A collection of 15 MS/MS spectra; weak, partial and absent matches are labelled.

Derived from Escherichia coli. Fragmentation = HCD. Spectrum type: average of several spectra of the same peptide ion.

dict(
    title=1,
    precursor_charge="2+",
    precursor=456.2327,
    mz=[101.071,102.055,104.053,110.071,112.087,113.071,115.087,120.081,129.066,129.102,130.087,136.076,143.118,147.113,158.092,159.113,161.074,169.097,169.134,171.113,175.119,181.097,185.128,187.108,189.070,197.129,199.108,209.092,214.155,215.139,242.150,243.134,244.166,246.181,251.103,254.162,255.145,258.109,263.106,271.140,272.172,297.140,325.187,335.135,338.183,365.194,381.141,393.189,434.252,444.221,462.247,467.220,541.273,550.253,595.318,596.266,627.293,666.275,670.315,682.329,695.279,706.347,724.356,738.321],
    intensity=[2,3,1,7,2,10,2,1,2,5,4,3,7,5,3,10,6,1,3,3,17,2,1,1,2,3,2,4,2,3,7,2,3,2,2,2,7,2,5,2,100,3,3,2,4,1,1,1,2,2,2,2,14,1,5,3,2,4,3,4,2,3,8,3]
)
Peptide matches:
  AGIEPGDPR (0.99)
Modified residues: none | Theoretical neutral mass: 910.4508 Da | Order taken from the database: A1-G2, G6-D7
What each peak is: 272.172 -> y2, 175.119 -> y1, 541.273 -> y5, 242.150 -> b3, 143.118 -> internal GI-CO, 255.145 -> y2-NH3, 670.315 -> y6, 171.113 -> internal GI, 158.092 -> y1-NH3, 102.055 -> immonium E, 215.139 -> internal IE-CO, 101.071 -> a2, 129.066 -> b2, 243.134 -> internal IE, 271.140 -> y5++, 112.087 -> immonium R-NH3, 254.162 -> y2-H2O, 214.155 -> a3, 444.221 -> y4

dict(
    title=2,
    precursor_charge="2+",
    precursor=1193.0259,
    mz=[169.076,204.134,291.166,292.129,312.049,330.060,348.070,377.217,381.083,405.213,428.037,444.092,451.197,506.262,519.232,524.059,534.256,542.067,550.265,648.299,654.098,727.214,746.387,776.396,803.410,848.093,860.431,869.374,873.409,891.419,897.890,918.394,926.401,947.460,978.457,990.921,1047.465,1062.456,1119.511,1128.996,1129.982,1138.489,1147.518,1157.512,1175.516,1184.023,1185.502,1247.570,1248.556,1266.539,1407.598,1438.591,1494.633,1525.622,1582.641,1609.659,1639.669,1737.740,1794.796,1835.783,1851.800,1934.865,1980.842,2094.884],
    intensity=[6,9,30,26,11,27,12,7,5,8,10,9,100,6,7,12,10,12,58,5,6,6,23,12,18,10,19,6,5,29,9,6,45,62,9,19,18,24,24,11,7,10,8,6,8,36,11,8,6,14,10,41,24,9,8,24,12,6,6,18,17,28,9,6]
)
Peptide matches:
  AGYLEGGKDSC(+57.02)QGDSGGPVVC(+57.02)SGK (0.99)
Modified residues: carbamidomethylation on C11 and carbamidomethylation on C21 | Theoretical neutral mass: 2384.0373 Da | Order taken from the database: G13-D14, P18-V19, G23-K24
What each peak is: 451.197 -> y4, 947.460 -> y10, 550.265 -> y5, 926.401 -> y19++, 1438.591 -> b14, 1184.023 -> parent-H2O++, 291.166 -> y3, 891.419 -> b9, 1934.865 -> b20, 292.129 -> b3, 1119.511 -> y12, 1609.659 -> y16, 1494.633 -> y15, 746.387 -> y7, 990.921 -> y20++, 860.431 -> y9, 1835.783 -> b19, 803.410 -> y8, 1047.465 -> y21++, 1851.800 -> y19, 1266.539 -> b12, 776.396 -> b8, 1639.669 -> b17, 1128.996 -> y22++, 1138.489 -> b11, 534.256 -> b5, 1407.598 -> y14, 978.457 -> b10, 897.890 -> y18++, 1980.842 -> y20, 204.134 -> y2, 1525.622 -> b15, 1247.570 -> y13, 405.213 -> b4, 1582.641 -> b16, 377.217 -> a4, 1157.512 -> y23++, 506.262 -> a5, 1248.556 -> y13 iso1, 2094.884 -> b21, 1737.740 -> y17, 869.374 -> y17++, 918.394 -> b19++, 648.299 -> b7, 873.409 -> b9-H2O

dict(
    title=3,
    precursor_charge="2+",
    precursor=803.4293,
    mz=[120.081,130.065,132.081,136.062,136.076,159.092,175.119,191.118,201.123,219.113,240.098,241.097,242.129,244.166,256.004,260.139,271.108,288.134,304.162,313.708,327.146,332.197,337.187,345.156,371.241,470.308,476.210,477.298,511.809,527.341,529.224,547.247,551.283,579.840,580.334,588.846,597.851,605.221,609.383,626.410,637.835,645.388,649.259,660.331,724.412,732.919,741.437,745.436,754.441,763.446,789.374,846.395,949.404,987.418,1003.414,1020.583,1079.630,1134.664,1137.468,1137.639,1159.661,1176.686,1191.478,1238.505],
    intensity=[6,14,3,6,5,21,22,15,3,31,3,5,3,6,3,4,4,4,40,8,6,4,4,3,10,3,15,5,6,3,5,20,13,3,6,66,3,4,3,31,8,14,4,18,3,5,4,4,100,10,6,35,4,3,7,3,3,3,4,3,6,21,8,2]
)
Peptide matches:
  AFLPGS(+79.97)LVDVRPVR (0.99)
Modified residues: phosphorylation on S6 | Theoretical neutral mass: 1604.8440 Da | Order taken from the database: A1-F2, P4-S6, L7-V8, P12-V13
What each peak is: 754.441 -> parent-H3PO4++, 588.846 -> y11-H3PO4++, 219.113 -> b2, 626.410 -> y5, 175.119 -> y1, 1176.686 -> y11-H3PO4, 191.118 -> a2, 645.388 -> y12-H3PO4++, 371.241 -> y3, 637.835 -> y11++, 120.081 -> immonium F, 511.809 -> y9-H3PO4++, 477.298 -> y8++, 649.259 -> internal PGS(+79.97)LVD, 741.437 -> y6, 332.197 -> b3, 609.383 -> y5-NH3, 527.341 -> y4, 724.412 -> y6-NH3, 1079.630 -> y10-H3PO4, 1137.639 -> b11-H3PO4

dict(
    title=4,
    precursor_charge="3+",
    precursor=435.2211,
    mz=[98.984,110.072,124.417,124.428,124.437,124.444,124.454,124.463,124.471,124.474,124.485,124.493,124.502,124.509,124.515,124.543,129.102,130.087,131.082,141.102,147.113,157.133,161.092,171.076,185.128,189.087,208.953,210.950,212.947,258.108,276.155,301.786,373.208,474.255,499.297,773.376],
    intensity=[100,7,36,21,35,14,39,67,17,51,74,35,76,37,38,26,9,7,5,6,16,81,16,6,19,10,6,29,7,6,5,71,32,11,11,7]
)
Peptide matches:
  AITSSAGNQTPEK (0.99)
Modified residues: none | Theoretical neutral mass: 1302.6416 Da | Order taken from the database: A1-I2, T3-S4, S5-A6, G7-Q9, T10-P11
What each peak is: 157.133 -> a2, 373.208 -> b4, 185.128 -> b2, 147.113 -> y1, 474.255 -> y4, 129.102 -> y1-H2O, 130.087 -> y1-NH3, 773.376 -> y7, 276.155 -> y2

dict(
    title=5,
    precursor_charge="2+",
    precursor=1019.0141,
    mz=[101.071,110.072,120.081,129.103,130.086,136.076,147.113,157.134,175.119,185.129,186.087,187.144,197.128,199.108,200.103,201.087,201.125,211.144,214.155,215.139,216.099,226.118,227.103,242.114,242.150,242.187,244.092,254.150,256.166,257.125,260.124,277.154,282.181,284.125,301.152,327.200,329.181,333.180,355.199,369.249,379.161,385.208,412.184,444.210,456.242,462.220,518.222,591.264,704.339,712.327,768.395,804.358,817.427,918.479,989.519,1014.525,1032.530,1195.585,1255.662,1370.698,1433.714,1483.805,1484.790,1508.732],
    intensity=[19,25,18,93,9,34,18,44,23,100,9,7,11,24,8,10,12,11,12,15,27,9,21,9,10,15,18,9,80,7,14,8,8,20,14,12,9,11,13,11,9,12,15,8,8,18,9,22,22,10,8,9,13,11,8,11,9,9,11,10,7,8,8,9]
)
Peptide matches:
  ALALAELC(+57.02)YNTLLEEGEK (0.99)
Modified residues: carbamidomethylation on C8 | Theoretical neutral mass: 2036.0136 Da | Order taken from the database: A1-L2, A5-C8, G16-E17
What each peak is: 185.129 -> b2, 129.103 -> y1-H2O, 256.166 -> b3, 157.134 -> a2, 136.076 -> immonium Y, 704.339 -> y6, 591.264 -> y5, 147.113 -> y1, 462.220 -> y4, 817.427 -> y7, 385.208 -> internal ALAE, 333.180 -> y3, 369.249 -> b4, 918.479 -> y8, 379.161 -> internal YNT, 329.181 -> internal NTL, 1032.530 -> y9, 130.086 -> y1-NH3, 1195.585 -> y10, 444.210 -> y4-H2O

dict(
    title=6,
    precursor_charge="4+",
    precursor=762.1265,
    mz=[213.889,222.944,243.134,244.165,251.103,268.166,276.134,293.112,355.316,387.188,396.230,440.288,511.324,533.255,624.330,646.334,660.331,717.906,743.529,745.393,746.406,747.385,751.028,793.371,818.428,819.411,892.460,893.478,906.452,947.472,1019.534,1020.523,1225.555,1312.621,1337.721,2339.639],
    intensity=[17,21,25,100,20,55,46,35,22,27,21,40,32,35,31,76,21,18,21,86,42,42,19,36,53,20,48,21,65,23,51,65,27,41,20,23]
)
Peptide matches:
  AGFRDVVFQYEPVAAGLDYEATLQEEK (0.90)
Modified residues: none | Theoretical neutral mass: 3044.4767 Da | Order taken from the database: A1-F3, R4-V6, Y10-E11, P12-L17, D18-Y19, T22-L23, Q24-K27
What each peak is: 745.393 -> b7, 646.334 -> b6, 1020.523 -> b9, 268.166 -> internal PVA, 818.428 -> y7, 892.460 -> b8, 276.134 -> b3, 746.406 -> b7 iso1, 747.385 -> y6, 1312.621 -> b11, 533.255 -> y4, 293.112 -> internal YE, 387.188 -> y3-H2O, 1225.555 -> y10, 947.472 -> y8, 893.478 -> b8 iso1, 396.230 -> internal PVAAG

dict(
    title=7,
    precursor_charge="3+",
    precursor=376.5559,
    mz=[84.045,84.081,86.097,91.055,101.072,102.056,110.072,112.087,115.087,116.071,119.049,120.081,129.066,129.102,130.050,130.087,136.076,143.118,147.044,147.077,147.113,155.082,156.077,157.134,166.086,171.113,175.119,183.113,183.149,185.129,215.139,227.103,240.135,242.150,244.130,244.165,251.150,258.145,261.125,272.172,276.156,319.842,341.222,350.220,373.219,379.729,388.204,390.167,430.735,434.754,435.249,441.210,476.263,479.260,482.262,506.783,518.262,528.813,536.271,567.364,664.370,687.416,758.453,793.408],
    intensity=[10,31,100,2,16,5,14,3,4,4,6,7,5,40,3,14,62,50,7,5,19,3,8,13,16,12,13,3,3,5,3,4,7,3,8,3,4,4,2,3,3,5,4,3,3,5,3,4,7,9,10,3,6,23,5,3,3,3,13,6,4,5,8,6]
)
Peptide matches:
  AGLQAGDRIVK (0.99)
Modified residues: none | Theoretical neutral mass: 1126.6459 Da | Order taken from the database: G6-V10
What each peak is: 86.097 -> immonium L/I, 129.102 -> y1-H2O, 84.081 -> immonium K-NH3, 147.113 -> y1, 101.072 -> a2, 130.087 -> y1-NH3, 84.045 -> immonium Q-NH3, 435.249 -> y8-NH3++, 434.754 -> y8-H2O++, 758.453 -> y7, 687.416 -> y6, 379.729 -> y7++, 129.066 -> b2, 242.150 -> b3, 528.813 -> y10++, 112.087 -> immonium R-NH3

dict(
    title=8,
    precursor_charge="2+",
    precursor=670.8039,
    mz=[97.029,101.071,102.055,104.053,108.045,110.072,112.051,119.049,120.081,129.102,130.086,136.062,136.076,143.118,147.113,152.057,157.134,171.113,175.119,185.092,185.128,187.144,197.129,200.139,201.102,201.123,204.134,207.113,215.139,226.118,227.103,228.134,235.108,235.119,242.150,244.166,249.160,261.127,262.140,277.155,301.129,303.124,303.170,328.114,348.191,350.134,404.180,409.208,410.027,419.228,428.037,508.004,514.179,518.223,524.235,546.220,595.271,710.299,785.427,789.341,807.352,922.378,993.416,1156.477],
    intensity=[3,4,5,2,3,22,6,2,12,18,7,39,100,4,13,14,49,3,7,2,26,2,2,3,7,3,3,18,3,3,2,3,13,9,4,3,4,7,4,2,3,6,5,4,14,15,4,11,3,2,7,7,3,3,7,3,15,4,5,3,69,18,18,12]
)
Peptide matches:
  ALYADPDADFDK (0.99)
Modified residues: none | Theoretical neutral mass: 1339.5932 Da | Order taken from the database: A1-L2
What each peak is: 136.076 -> immonium Y, 807.352 -> y7, 157.134 -> a2, 185.128 -> b2, 993.416 -> y9, 129.102 -> y1-H2O, 922.378 -> y8, 207.113 -> internal YA-CO, 350.134 -> internal YAD, 595.271 -> y5, 348.191 -> b3, 235.108 -> internal YA, 147.113 -> y1, 120.081 -> immonium F, 1156.477 -> y10, 409.208 -> y3, 130.086 -> y1-NH3, 524.235 -> y4, 710.299 -> y6, 404.180 -> y7++, 249.160 -> internal LY-CO, 262.140 -> y2, 328.114 -> internal DPD, 789.341 -> y7-H2O, 546.220 -> internal PDADF, 277.155 -> internal LY, 419.228 -> b4

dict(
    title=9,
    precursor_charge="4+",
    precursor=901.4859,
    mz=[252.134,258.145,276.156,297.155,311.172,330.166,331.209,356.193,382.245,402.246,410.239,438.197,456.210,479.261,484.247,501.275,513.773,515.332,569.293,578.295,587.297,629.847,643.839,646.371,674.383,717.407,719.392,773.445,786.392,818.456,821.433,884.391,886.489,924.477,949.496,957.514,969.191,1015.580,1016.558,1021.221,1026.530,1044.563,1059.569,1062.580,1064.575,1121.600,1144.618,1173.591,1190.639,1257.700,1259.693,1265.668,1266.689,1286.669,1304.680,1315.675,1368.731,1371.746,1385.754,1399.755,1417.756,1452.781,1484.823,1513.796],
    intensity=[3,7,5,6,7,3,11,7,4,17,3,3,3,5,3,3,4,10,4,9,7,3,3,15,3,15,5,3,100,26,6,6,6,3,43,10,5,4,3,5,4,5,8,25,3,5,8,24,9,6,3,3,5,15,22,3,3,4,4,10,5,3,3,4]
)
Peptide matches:
  AGLSVDGVFNLTNIDRWFLVQIEELVRLEEK (0.90)
Modified residues: none | Theoretical neutral mass: 3601.9144 Da | Order taken from the database: A1-V8, F9-L11, T12-L19, E24-L25, R27-E29, E30-K31
What each peak is: 1173.591 -> b21++, 957.514 -> y15-NH3++, 1144.618 -> y9, 311.172 -> b4-H2O, 258.145 -> y2-H2O, 1257.700 -> y10, 276.156 -> y2, 1385.754 -> y11, 1015.580 -> y8, 773.445 -> y6, 1484.823 -> y12, 674.383 -> y5, 1265.668 -> y20++, 1452.781 -> y23++, 410.239 -> b5-H2O, 1368.731 -> y11-NH3

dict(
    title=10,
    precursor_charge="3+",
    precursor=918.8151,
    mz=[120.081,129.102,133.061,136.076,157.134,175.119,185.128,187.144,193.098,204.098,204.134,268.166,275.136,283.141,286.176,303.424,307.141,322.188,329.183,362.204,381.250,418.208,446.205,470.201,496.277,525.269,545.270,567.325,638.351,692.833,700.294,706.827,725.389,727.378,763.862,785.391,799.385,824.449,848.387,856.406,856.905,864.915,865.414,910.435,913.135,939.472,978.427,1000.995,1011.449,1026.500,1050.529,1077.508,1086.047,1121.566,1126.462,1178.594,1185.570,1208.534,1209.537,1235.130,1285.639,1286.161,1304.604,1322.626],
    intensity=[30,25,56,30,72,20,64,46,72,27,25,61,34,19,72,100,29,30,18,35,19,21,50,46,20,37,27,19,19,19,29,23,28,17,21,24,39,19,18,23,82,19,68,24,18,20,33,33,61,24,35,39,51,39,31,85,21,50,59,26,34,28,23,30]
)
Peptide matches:
  ALTLNAAVNNLLNKDYSDVSLYSAGK (0.99)
Modified residues: none | Theoretical neutral mass: 2753.4236 Da | Order taken from the database: A1-L2, N9-K14, D15-Y16, S23-A24, G25-K26
What each peak is: 1178.594 -> y22++, 157.134 -> a2, 286.176 -> b3, 185.128 -> b2, 268.166 -> b3-H2O, 1086.047 -> y20++, 1121.566 -> y21++, 525.269 -> y5, 362.204 -> y4, 1050.529 -> y19++, 1285.639 -> y24++, 1000.995 -> y18++, 136.076 -> immonium Y, 1286.161 -> y24++ iso1, 725.389 -> y7, 1235.130 -> y23++, 204.134 -> y2, 129.102 -> y1-H2O, 1026.500 -> y10, 1304.604 -> y12, 939.472 -> y9, 496.277 -> b5-NH3, 381.250 -> b4-H2O, 638.351 -> y6, 824.449 -> y8, 913.135 -> parent-NH3+++, 329.183 -> internal TLN

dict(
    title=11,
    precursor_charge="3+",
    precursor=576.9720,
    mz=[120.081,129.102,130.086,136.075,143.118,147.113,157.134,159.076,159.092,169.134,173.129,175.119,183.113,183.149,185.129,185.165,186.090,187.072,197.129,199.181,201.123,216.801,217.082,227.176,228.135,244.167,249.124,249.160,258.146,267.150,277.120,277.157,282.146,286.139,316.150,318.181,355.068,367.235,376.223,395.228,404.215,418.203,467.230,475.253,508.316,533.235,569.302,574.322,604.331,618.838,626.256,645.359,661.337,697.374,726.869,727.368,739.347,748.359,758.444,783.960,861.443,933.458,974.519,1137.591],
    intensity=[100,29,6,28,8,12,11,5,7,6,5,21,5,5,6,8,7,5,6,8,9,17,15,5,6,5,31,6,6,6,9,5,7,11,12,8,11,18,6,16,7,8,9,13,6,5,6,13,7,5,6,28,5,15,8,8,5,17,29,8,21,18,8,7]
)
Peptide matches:
  ADVVLGLDN(+0.98)NLLDAASK (0.45)
  ADVVLGLDNN(+0.98)LLDAASK (0.45)
Localization is not certain.
What each peak is (top candidate): 129.102 -> y1-H2O, 147.113 -> y1, 286.139 -> b3, 604.331 -> y6, 258.146 -> a3, 130.086 -> y1-NH3, 376.223 -> y4, 159.076 -> a2, 187.072 -> b2

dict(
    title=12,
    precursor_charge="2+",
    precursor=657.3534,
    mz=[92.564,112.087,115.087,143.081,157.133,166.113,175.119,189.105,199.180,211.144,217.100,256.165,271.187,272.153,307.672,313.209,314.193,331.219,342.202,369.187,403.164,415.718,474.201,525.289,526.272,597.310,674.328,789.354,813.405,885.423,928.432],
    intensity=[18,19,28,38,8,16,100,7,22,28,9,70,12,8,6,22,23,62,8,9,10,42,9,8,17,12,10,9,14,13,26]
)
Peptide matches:
  AALIDCLAPDRR (0.90)
Modified residues: none | Theoretical neutral mass: 1312.6922 Da | Order taken from the database: I4-D5, C6-D10
What each peak is: 175.119 -> y1, 256.165 -> b3, 331.219 -> y2, 415.718 -> y7++, 143.081 -> b2, 115.087 -> a2, 928.432 -> y8-NH3, 314.193 -> y2-NH3, 313.209 -> y2-H2O, 112.087 -> immonium R-NH3, 526.272 -> y4-NH3, 813.405 -> y7-NH3, 597.310 -> y5-NH3, 403.164 -> internal DCLA, 369.187 -> internal PDR, 217.100 -> internal CL, 342.202 -> internal LID, 525.289 -> y4-H2O, 189.105 -> internal CL-CO

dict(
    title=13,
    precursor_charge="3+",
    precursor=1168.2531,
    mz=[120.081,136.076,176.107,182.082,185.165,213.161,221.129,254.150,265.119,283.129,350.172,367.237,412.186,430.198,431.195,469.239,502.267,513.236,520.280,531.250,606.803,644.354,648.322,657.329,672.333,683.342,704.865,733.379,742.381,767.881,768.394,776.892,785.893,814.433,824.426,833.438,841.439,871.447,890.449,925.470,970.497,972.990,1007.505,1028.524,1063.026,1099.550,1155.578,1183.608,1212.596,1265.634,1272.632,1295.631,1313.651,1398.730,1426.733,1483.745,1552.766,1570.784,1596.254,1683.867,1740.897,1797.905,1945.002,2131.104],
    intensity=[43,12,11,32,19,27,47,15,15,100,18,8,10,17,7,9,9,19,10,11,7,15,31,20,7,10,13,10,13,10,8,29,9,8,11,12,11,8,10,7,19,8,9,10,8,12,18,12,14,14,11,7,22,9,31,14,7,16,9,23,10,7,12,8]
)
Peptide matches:
  AGSATVRPTEGAGGTLGSLGGFSVTNNTQLGLTFTY (0.99)
Modified residues: none | Theoretical neutral mass: 3501.7376 Da | Order taken from the database: A1-T9, G11-G13, S23-V24, T25-Q29, L30-L32
What each peak is: 283.129 -> y2, 120.081 -> immonium F, 182.082 -> y1, 1426.733 -> b16, 648.322 -> b15-H2O++, 776.892 -> b18-H2O++, 1683.867 -> b19, 1313.651 -> b15, 657.329 -> b15++, 513.236 -> y4-H2O, 970.497 -> b10, 1155.578 -> b13, 350.172 -> internal TFT, 430.198 -> y3, 1570.784 -> b18, 265.119 -> y2-H2O, 1212.596 -> b14, 1483.745 -> b17, 742.381 -> b17++, 704.865 -> b16-H2O++, 1945.002 -> b22, 833.438 -> b19-H2O++, 136.076 -> immonium Y, 841.439 -> b9, 824.426 -> b9-NH3, 1272.632 -> b28-NH3++, 531.250 -> y4, 412.186 -> y3-H2O, 1740.897 -> b20, 890.449 -> b21-H2O++, 733.379 -> b17-H2O++, 683.342 -> y6-H2O, 1007.505 -> b23-H2O++, 469.239 -> b6-H2O, 785.893 -> b18++, 1398.730 -> a16, 2131.104 -> b24, 814.433 -> y7, 972.990 -> b22++, 925.470 -> y8-NH3, 1797.905 -> b21, 1552.766 -> b18-H2O, 606.803 -> b14++, 431.195 -> internal TNNT, 1295.631 -> b15-H2O

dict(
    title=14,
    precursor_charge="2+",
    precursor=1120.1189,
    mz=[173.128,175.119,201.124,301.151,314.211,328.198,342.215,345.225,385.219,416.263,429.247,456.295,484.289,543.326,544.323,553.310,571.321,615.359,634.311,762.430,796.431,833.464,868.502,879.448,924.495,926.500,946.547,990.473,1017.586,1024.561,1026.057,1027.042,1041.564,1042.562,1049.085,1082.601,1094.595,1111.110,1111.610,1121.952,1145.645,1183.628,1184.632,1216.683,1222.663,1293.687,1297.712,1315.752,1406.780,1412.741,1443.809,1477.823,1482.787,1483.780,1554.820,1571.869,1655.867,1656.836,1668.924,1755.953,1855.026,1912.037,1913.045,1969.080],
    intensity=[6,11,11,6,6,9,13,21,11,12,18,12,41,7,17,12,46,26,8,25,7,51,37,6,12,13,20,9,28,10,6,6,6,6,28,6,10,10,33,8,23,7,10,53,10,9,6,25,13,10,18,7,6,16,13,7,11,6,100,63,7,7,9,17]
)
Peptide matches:
  AAKGGVSPQQVAQAIAFAQARLG (0.99)
Modified residues: none | Theoretical neutral mass: 2238.2233 Da | Order taken from the database: none
What each peak is: 1668.924 -> y16, 1755.953 -> y17, 1216.683 -> y12, 833.464 -> y8, 571.321 -> b7, 484.289 -> b6, 1111.610 -> parent-NH3++, 1017.586 -> y10, 1049.085 -> y21++, 615.359 -> y6, 762.430 -> y7, 1315.752 -> y13, 1145.645 -> y11, 345.225 -> y3, 946.547 -> y9, 1443.809 -> y14, 544.323 -> y5, 1969.080 -> y20, 1406.780 -> b15, 342.215 -> internal KGGV, 553.310 -> b7-H2O, 416.263 -> y4, 924.495 -> b10, 456.295 -> a6, 385.219 -> b5, 1111.110 -> parent-H2O++, 1094.595 -> b12, 1222.663 -> b13, 328.198 -> b4, 1293.687 -> b14, 1913.045 -> y19 iso1, 1477.823 -> b16, 1571.869 -> y15, 1855.026 -> y18, 543.326 -> a7, 796.431 -> b9, 1912.037 -> y19, 1082.601 -> b22++, 301.151 -> internal GGVS, 1026.057 -> b21++

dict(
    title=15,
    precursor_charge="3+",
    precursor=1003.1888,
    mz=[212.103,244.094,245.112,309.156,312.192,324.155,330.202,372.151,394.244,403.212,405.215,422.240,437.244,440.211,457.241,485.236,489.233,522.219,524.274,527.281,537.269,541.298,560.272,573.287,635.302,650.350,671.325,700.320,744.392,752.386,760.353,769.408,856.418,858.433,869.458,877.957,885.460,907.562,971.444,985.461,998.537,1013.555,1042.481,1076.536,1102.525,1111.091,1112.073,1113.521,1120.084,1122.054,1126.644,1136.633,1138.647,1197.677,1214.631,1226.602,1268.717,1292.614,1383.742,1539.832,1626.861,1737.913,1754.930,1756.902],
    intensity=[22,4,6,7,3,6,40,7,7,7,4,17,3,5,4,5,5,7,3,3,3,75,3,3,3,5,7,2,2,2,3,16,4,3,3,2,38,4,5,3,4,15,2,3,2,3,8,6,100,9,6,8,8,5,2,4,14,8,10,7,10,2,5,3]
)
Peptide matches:
  AGDQIQSGVDAAIKPGNTLPMRN(+0.98)IPVGSTV (0.60)
  AGDQIQSGVDAAIKPGN(+0.98)TLPMRNIPVGSTV (0.25)
Localization is not certain.
What each peak is (top candidate): 541.298 -> y6-H2O, 769.408 -> y8-H2O, 372.151 -> b4, 1113.521 -> b12, 971.444 -> b10, 485.236 -> b5, 1226.602 -> b13, 457.241 -> a5, 856.418 -> b9, 244.094 -> b3, 312.192 -> internal TLP, 1111.091 -> b22++, 1042.481 -> b11, 700.320 -> b7